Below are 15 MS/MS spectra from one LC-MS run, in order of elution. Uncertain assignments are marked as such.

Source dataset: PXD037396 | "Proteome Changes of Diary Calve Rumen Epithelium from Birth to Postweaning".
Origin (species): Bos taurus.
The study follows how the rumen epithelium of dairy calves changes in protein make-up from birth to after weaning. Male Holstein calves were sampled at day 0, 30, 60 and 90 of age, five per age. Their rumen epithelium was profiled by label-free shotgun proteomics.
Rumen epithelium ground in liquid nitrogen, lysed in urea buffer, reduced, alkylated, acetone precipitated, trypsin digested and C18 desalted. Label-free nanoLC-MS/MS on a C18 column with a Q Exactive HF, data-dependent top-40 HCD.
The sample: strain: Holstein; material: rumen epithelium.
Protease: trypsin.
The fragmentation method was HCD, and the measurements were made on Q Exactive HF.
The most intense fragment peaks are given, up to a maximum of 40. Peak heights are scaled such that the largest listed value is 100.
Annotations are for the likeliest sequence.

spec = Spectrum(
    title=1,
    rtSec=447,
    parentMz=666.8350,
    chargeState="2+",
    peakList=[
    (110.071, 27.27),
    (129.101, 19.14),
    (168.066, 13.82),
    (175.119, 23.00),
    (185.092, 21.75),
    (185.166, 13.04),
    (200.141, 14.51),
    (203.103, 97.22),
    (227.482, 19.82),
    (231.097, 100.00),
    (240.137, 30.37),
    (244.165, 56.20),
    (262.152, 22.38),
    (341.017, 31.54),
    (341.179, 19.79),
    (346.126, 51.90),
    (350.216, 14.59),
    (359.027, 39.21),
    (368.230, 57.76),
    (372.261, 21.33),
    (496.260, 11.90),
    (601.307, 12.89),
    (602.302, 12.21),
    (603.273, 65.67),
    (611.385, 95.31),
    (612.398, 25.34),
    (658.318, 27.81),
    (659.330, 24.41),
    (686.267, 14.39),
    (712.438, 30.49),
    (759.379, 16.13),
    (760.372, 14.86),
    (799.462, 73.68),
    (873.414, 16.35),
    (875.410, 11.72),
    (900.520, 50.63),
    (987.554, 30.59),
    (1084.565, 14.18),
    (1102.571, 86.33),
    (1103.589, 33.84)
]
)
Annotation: y2 +PK (244.165); y3 +K (372.261); y6 +PAA (611.385); y7 +T (712.438); y8 +S (799.462); y9 +T (900.520); y10 +S (987.554); y11 +N(+0.98) (1102.571); b2 +TE (231.097); b3 +N(+0.98) (346.126); y1-H2O (129.101); y11-H2O (1084.565); a2 (203.103); parent-NH3(2+) (658.318); int AK (200.141); int PAA (240.137); int TPAA (341.179); int PAAK (368.230)
Top hit: TEN(+0.98)STSTPAAKPK, almost certain
Calculated monoisotopic mass: 1331.6569 Da
Backbone bonds with an ion: 8 of 12
Protein: Histone H1.0 (H1-0, Q0IIJ2)
Protein positions: 2-14

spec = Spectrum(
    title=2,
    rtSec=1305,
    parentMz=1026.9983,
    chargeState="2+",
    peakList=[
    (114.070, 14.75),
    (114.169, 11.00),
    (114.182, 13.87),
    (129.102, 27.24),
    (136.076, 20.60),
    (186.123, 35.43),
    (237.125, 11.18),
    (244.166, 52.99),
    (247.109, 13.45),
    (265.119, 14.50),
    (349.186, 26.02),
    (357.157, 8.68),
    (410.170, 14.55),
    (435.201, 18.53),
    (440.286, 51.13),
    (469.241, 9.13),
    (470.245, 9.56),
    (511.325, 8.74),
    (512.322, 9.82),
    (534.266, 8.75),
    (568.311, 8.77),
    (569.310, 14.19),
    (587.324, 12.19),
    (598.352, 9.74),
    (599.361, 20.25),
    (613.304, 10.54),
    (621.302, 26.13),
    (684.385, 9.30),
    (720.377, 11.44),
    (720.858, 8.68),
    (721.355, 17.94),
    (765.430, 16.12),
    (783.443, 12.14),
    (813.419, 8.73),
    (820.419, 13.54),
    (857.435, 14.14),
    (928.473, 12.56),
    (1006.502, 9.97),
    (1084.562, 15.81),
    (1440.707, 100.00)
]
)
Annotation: y3 +C(+57.02)QK (435.201); y4 +V (534.266); y5 +S (621.302); y6 +V (720.377); y7 +H (857.435); y8 +A (928.473); y10 +GV (1084.562); y13 +PMQ (1440.707); y13(2+) (720.858); y15(2+) +GK (813.419); b2 +YT (265.119); b5 +YGK (613.304); y1-H2O (129.102); b2-H2O (247.109); b3-H2O (410.170); a2 (237.125); int GK (186.123); int YGK (349.186); immonium Y (136.076)
Top hit: YTYGKPMQGVAHVSVC(+57.02)QK, almost certain
Calculated monoisotopic mass: 2051.9921 Da
Backbone bonds with an ion: 10 of 17
Protein: Alpha-2-macroglobulin like 1 (A2ML1, F1MB32)
Protein positions: 246-263

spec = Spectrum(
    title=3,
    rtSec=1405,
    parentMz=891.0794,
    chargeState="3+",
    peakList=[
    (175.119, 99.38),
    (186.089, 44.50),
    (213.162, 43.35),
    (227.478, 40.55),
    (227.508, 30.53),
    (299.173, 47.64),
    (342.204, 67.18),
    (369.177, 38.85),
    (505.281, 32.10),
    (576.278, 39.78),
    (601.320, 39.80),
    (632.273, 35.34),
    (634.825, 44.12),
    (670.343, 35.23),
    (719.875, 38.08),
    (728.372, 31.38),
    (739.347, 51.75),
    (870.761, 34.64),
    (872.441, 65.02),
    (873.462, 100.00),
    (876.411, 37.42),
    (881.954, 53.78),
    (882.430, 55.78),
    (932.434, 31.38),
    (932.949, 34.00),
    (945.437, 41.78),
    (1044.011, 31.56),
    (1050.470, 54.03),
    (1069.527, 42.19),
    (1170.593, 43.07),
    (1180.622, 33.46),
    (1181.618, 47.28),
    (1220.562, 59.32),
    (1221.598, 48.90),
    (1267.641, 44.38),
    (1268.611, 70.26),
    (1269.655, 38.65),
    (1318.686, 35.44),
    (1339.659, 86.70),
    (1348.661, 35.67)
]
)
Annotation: y1 +R (175.119); y5 (576.278); y6 +Y (739.347); y7 +H (876.411); y11 (1220.562); b2 +QG (186.089); b3 +L (299.173); b10 (1050.470); y8-H2O (945.437); b4-NH3 (369.177); b9-NH3 (932.434)
Top hit: QGLSSQYGQTDRQGLSSHYGQTDR as its M+2 isotope, more likely than not; or QGLSSQYGQTDRQ(+0.98)GLSSHYGQTDR as its M+1 isotope, less likely; or QGLSSQ(+0.98)YGQTDRQGLSSHYGQTDR as its M+1 isotope, less likely; or QGLSSQYGQ(+0.98)TDRQGLSSHYGQTDR as its M+1 isotope, less likely
Protein: Repetin (RPTN, A0A3Q1M4I0)

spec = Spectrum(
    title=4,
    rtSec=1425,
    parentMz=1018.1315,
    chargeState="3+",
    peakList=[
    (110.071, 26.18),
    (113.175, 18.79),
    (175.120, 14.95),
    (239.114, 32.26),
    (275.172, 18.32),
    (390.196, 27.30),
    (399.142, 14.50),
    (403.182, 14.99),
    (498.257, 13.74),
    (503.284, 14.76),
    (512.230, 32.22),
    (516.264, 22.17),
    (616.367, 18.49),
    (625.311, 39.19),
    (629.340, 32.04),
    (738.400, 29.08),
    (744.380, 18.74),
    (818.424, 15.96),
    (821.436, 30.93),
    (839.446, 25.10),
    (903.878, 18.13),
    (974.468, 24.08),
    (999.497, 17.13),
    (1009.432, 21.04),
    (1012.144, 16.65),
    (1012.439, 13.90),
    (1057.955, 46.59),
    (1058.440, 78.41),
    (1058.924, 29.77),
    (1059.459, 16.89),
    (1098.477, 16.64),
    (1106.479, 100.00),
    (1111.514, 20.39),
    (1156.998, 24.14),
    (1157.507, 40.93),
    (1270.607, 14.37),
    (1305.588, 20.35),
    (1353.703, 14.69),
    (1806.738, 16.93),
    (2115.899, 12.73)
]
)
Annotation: y1 +R (175.120); y6 (629.340); y10 (1111.514); y12 +GH (1305.588); y16 (1806.738); y16(2+) (903.878); y18(2+) +PN (1009.432); y19(2+) +P (1057.955); y20(2+) +P (1106.479); y21(2+) +T (1156.998); b2 +HT (239.114); b3 +C(+57.02) (399.142); b4 +I (512.230); b5 +L (625.311); b6 +I (738.400); b7 +T (839.446); b7-H2O (821.436); immonium H (110.071); y21(2+)+i (1157.507)
Top hit: HTC(+57.02)ILITPPPNPC(+57.02)EDGHHNC(+57.02)APASQAR as its M+2 isotope, almost certain
Calculated monoisotopic mass: 3049.3705 Da
Backbone bonds with an ion: 13 of 26
Protein: Nidogen-2 (NID2, A7E306)
Protein positions: 849-875

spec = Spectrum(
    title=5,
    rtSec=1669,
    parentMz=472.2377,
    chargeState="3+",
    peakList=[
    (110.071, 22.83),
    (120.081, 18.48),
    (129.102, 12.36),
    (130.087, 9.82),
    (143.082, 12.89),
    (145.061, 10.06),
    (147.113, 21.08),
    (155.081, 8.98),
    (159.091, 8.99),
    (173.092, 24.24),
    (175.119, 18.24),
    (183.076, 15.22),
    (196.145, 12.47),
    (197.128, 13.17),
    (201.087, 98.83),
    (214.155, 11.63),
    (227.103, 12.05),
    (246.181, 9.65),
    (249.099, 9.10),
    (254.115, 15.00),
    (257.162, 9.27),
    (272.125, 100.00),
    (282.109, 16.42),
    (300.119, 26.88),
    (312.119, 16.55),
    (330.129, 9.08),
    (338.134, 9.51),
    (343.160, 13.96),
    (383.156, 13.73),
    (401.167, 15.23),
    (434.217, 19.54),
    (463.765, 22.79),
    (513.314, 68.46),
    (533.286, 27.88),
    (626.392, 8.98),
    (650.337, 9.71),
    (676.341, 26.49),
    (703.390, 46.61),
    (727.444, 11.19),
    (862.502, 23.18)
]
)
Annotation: y1 +K (147.113); y2 +V (246.181); y3(2+) +F (197.128); y8 (862.502); y12(2+) (650.337); y1-H2O (129.102); y1-NH3 (130.087); a2 (145.061); immonium H (110.071); immonium F (120.081)
Top hit: N(+0.98)GDQHPSATLFVK, more likely than not

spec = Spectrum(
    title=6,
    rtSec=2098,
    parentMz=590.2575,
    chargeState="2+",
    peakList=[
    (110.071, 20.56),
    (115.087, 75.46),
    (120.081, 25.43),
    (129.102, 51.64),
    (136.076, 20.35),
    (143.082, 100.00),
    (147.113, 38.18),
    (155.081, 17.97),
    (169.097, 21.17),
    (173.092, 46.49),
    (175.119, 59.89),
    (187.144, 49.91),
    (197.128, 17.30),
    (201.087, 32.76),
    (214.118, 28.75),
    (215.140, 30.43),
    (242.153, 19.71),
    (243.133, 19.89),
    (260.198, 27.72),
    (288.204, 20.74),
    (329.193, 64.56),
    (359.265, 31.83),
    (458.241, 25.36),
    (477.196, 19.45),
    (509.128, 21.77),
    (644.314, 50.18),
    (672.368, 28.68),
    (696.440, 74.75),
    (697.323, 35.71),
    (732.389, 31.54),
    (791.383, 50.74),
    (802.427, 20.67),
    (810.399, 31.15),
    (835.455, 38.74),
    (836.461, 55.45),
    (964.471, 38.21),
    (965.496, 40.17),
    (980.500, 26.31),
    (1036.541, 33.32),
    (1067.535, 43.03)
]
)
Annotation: y1 +R (175.119); y3 +PG (329.193); y5 +WE (644.314); y6 +F (791.383); immonium F (120.081)
Top hit: SN(+0.98)GEFWEPGR, almost certain
Calculated monoisotopic mass: 1178.4993 Da
Backbone bonds with an ion: 4 of 9
Protein: CD109 antigen (CD109, A0A3Q1M6A2)
Protein positions: 1023-1032

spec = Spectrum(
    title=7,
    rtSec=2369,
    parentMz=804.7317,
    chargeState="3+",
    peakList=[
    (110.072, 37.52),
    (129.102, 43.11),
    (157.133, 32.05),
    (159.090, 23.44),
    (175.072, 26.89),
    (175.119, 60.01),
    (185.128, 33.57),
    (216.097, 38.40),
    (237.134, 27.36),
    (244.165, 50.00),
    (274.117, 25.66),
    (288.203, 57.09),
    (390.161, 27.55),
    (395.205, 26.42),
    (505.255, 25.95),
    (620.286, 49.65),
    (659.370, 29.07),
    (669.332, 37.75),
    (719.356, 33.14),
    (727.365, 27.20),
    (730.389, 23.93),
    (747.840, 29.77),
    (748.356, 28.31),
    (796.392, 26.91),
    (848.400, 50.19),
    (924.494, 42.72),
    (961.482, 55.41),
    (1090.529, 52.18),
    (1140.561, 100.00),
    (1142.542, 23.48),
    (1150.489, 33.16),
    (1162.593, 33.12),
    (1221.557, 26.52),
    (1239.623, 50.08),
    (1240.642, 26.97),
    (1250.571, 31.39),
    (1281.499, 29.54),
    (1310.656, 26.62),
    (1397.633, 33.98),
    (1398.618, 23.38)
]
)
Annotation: y2 +PK (244.165); y7 (659.370); y22(2+) (1162.593); y1-H2O (129.102)
Top hit: SFSKEELVSSDLEETAGTGSLPK as its M+1 isotope, about even

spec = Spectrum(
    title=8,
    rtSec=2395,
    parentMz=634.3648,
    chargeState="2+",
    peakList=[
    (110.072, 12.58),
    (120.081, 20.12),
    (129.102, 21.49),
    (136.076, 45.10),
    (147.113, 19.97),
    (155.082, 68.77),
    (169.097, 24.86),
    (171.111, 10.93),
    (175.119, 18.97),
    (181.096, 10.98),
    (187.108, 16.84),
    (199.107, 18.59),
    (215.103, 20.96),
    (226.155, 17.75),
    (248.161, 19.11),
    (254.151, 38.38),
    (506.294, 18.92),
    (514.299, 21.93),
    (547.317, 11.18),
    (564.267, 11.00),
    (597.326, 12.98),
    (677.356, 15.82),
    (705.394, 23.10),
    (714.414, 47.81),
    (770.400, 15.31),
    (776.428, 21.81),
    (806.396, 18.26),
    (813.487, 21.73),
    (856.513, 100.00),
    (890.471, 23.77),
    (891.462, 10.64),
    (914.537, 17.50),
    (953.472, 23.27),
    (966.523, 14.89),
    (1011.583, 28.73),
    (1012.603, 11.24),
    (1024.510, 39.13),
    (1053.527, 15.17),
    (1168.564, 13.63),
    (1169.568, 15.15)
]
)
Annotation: y1 +K (147.113); y8 (856.513); y10 +GV (1012.603); y1-H2O (129.102)
Top hit: SAPGVPTGVELLK, more likely than not; or PTGRSVGRPKGR, less likely

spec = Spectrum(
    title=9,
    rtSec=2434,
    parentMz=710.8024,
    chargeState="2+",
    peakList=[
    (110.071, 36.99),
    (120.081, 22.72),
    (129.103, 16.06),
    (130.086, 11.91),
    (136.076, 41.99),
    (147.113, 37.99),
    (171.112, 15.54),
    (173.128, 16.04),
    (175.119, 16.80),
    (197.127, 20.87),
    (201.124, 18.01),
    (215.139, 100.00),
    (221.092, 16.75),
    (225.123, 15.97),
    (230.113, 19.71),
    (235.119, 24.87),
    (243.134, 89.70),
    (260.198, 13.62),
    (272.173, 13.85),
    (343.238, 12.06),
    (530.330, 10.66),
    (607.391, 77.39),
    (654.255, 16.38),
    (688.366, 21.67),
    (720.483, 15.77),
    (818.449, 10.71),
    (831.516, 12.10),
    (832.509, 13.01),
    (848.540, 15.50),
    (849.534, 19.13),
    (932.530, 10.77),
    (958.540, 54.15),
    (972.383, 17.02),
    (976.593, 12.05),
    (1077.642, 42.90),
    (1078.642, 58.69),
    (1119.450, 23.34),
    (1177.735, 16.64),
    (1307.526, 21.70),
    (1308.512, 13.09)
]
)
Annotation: y1 +K (147.113); y7 (972.383); y8 +F (1119.450); y10 +GM (1307.526); y10(2+) (654.255); b2 +LG (171.112); y1-H2O (129.103); y1-NH3 (130.086); immonium H (110.071); immonium F (120.081); immonium Y (136.076)
Top hit: LGMFDLHYC(+57.02)DK plus a sodium ion in place of a proton (+21.982 Da), site not determined, highly likely
Protein: Alpha-1-antiproteinase (SERPINA1, P34955)
Protein positions: 246-256

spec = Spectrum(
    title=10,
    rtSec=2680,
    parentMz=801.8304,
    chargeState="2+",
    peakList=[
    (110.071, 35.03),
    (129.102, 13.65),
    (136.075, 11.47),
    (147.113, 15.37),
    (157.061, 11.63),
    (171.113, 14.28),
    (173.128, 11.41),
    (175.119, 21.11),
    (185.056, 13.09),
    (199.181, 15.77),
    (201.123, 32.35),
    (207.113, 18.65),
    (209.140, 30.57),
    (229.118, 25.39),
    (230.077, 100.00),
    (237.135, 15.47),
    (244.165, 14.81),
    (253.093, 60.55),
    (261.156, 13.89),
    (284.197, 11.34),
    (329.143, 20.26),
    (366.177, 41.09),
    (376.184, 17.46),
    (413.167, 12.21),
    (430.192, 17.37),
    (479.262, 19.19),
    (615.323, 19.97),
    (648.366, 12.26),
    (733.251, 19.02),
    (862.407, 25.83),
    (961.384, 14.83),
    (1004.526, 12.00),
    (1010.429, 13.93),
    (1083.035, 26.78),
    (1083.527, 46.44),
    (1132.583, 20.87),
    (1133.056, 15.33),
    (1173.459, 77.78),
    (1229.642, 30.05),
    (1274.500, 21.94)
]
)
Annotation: y1 +K (147.113); y7 (961.384); y9 +PD (1173.459); y10 +T (1274.500); b2 +NN(+0.98) (230.077); b3 +V (329.143); b4 +T (430.192); y1-H2O (129.102); b4-NH3 (413.167); int PDMMEE (733.251); immonium Y (136.075)
Top hit: NN(+0.98)VTPDMMEEMYK, more likely than not; or N(+0.98)NVTPDMMEEMYK, less likely

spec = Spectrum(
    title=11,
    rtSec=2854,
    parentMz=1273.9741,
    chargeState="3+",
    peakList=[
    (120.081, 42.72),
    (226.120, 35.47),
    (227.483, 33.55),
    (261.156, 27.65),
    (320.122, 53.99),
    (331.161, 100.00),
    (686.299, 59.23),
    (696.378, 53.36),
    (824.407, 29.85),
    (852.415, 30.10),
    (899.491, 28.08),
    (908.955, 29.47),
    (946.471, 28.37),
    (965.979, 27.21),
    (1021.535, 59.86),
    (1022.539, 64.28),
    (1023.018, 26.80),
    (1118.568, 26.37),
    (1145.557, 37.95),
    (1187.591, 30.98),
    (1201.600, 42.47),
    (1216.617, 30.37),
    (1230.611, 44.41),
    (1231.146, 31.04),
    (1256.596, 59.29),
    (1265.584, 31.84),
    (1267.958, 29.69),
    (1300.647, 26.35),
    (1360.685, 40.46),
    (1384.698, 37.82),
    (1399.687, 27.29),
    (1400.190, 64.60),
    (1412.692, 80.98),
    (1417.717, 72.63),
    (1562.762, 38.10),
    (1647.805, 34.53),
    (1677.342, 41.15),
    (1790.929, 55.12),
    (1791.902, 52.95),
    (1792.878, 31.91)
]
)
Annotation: y2 +NK (261.156); y6 (696.378); y9 +PID (1021.535); y13 (1360.685); y14 +G (1417.717); b3 +GDF (320.122); b12 (1412.692); b15(2+) +PHG (852.415); b16(2+) +L (908.955); b18(2+) +GG (965.979); b23(2+) (1201.600); b28(2+) (1399.687); a12 (1384.698); parent-NH3(3+) (1267.958); int PQ (226.120); immonium F (120.081); y9+i (1022.539); b28(2+)+i (1400.190)
Top hit: GDFFPPERPQQLPHGLGGIGMGLGPGGQPIDANHLNK as its M+1 isotope, less likely

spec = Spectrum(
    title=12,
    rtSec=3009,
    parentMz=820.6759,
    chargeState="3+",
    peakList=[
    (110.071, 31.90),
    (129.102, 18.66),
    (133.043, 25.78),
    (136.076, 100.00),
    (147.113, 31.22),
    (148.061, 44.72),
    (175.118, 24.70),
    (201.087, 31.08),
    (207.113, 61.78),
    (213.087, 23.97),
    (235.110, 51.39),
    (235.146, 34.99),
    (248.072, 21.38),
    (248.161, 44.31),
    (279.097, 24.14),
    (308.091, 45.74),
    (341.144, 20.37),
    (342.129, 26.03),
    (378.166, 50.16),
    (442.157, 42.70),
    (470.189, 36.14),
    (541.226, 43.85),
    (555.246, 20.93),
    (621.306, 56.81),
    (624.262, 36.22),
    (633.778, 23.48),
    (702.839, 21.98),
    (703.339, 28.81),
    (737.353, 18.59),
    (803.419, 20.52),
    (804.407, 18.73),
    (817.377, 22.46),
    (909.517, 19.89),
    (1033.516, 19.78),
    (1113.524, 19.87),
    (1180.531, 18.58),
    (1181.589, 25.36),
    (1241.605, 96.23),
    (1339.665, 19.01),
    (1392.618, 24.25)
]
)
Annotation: y1 +E (148.061); y2 +C(+57.02) (308.091); b3 +VYD (378.166); b4 +Y (541.226); b6 +YL (817.377); a2 (235.146); int PDE (342.129); int YDY (442.157); int PDEQ (470.189); int DYYL (555.246); immonium C(cam) (133.043); immonium Y (136.076)
Top hit: VYDYYLPDEQATIQYSDSC(+57.02)E as its M+1 isotope, about even; or VYDYYLPDEQATIQ(+0.98)YSDSC(+57.02)E, less likely; or VYDYYLPDEQ(+0.98)ATIQYSDSC(+57.02)E, less likely
Protein: Alpha-2-macroglobulin like 1 (A2ML1, F1MB32)
Protein positions: 1439-1458

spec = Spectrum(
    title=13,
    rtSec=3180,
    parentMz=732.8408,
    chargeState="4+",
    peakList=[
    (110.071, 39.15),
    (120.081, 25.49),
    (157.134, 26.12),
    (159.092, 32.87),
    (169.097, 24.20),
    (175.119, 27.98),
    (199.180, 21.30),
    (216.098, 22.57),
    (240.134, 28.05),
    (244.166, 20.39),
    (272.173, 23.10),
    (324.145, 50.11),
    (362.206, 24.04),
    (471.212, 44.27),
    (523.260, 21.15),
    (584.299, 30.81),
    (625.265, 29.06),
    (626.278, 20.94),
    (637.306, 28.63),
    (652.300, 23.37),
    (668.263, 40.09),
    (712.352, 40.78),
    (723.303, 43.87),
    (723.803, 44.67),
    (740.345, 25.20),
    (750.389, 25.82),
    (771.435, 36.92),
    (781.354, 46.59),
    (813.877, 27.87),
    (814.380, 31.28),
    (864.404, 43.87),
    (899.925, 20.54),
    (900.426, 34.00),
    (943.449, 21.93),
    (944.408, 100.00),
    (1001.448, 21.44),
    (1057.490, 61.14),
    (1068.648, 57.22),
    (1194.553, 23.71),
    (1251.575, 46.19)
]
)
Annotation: y1 +R (175.119); y4 +YQG (523.260); y5 +E (652.300); y6 +E (781.354); y7 +Y (944.408); y8 +L (1057.490); y9 +H (1194.553); y10 +G (1251.575); y12(2+) +DL (740.345); y13(2+) +F (813.877); y14(2+) +T (864.404); y15(2+) +A (899.925); y16(2+) +S (943.449); b2 +WH (324.145); b3 +F (471.212); b4 +L (584.299); b5 +Q (712.352); int QS (216.098); immonium H (110.071); immonium F (120.081); immonium W (159.092); y13(2+)+i (814.380); y15(2+)+i (900.426)
Top hit: WHFLQSQDSATFDLGHLYEEYQGR as its M+1 isotope, almost certain
Calculated monoisotopic mass: 2926.3311 Da
Backbone bonds with an ion: 17 of 23
Protein: Keratin, type II cytoskeletal 80 (KRT80, A0JND2)
Protein positions: 115-138

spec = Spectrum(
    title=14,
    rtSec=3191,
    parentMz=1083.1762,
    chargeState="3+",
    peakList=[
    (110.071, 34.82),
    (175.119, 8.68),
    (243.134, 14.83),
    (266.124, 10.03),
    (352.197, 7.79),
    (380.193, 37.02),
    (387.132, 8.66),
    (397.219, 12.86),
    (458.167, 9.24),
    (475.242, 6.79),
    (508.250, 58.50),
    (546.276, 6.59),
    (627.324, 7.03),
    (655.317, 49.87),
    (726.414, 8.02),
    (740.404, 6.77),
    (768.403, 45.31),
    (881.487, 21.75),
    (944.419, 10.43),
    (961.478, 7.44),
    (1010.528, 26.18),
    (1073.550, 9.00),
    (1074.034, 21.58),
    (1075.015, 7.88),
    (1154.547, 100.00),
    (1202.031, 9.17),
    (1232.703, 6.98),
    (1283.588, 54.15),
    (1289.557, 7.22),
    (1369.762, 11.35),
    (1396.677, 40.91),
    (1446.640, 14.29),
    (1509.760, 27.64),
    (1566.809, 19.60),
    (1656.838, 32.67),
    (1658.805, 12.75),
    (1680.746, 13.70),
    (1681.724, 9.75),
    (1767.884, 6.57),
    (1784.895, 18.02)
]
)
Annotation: y14 (1566.809); b12 (1289.557); b15 +YEV (1680.746); immonium H (110.071)
Top hit: MGEDMHTIGFGIYEVPEELTGQTNIHLSK as its M+1 isotope, about even

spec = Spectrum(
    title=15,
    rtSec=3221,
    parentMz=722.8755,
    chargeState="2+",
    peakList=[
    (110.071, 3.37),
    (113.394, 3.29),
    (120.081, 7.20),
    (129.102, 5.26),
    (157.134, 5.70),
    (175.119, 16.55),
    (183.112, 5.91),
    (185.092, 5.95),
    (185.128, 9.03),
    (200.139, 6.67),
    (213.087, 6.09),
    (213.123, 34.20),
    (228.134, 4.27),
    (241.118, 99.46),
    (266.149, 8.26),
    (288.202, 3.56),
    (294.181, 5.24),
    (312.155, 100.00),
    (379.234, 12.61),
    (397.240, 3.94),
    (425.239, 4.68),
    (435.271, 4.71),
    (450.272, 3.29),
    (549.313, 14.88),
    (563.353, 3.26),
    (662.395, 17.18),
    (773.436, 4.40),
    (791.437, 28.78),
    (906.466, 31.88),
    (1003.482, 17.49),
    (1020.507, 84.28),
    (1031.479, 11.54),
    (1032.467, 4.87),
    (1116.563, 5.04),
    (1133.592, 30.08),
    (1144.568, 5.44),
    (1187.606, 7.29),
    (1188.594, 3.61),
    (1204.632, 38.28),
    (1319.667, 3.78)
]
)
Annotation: y1 +R (175.119); y2 +L (288.202); y3 +F (435.271); y4 +N (549.313); y5 +I (662.395); y6 +E (791.437); y7 +D (906.466); y8 +N (1020.507); y9 +L (1133.592); y10 +A (1204.632); y11 +D (1319.667); b2 +(+26.02)-VD (241.118); b3 +A (312.155); b4 +L (425.239); y6-H2O (773.436); y8-NH3 (1003.482); y9-NH3 (1116.563); y10-NH3 (1187.606); a2 (213.123); int AL-CO (157.134); int AL (185.128); int LN-CO (200.139); int LN (228.134); immonium F (120.081)
Top hit: (+26.02)-VDALNDEINFLR, highly likely
Calculated monoisotopic mass: 1443.7358 Da
Backbone bonds with an ion: 11 of 11
Protein: KRT4 protein (KRT4, A4IFP2)
Protein positions: 272-283